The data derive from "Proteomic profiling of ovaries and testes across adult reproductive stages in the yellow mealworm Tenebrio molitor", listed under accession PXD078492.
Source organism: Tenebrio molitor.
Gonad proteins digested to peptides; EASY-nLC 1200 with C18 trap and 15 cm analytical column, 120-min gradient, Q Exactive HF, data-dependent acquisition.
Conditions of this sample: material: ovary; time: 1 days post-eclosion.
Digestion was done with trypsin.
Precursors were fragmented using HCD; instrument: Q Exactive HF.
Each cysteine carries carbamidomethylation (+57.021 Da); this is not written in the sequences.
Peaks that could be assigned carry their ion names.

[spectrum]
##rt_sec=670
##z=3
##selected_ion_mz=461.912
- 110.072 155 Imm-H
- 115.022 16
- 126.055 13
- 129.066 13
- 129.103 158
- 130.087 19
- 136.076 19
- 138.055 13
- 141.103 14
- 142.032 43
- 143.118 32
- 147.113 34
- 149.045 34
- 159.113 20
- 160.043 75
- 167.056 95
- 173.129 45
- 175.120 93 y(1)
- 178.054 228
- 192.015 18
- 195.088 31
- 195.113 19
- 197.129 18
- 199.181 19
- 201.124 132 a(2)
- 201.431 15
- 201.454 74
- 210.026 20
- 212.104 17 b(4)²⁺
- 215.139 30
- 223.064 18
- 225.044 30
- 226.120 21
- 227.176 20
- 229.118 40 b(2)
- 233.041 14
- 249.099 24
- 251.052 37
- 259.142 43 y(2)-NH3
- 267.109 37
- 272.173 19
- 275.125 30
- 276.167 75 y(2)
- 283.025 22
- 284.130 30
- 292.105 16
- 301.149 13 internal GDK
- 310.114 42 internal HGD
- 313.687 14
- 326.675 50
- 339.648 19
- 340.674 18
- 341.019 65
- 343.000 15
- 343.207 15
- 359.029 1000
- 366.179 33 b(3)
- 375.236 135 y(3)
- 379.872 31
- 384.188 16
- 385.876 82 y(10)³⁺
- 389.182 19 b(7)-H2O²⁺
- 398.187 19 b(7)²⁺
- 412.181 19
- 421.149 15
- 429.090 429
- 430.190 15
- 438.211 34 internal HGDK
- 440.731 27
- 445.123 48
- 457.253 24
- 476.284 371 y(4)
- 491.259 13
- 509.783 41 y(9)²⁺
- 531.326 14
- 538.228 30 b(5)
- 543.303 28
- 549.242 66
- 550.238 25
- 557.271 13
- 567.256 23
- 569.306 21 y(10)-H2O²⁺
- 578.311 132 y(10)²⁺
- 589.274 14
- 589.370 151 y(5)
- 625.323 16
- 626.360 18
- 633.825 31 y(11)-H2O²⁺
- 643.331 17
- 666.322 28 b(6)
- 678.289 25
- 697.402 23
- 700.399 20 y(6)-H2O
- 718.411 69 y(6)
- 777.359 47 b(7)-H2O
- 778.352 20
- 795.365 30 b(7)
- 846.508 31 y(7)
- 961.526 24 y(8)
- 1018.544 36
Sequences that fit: {"VEHGDKEITVTR": "99%"}
Calculated monoisotopic mass: 1382.7154 Da | Explained intensity: 35% | Cleavages seen: 10 of 11 | Order taken from the database: V1-E2